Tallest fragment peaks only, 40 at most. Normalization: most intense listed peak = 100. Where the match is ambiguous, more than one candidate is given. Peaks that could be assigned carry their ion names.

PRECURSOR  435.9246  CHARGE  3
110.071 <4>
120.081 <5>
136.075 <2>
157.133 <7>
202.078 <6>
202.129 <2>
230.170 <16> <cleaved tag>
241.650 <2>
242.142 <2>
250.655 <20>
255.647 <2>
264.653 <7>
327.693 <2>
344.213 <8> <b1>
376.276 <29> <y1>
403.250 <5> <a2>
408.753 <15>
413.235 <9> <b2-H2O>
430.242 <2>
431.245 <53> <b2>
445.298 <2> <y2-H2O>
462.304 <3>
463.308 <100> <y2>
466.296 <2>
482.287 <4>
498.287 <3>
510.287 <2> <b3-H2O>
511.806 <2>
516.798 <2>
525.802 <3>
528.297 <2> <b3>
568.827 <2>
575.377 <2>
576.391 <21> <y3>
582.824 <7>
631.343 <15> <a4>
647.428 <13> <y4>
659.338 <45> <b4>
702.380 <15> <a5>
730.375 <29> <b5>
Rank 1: [TMT6plex]-NSPMAISK[TMT6plex] (0.99)
Chemical formula: C51[13C]8H102N12[15N]2O16S | Intensity explained: 77% | Bond coverage: 7 of 7 | Measured neutral mass: 1304.752 Da

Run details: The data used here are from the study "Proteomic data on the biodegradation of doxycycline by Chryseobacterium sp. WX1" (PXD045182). The biological source of the sample is Chryseobacterium sp. P567. Digested with trypsin. Precursors were fragmented using HCD; instrument: Orbitrap Exploris 480.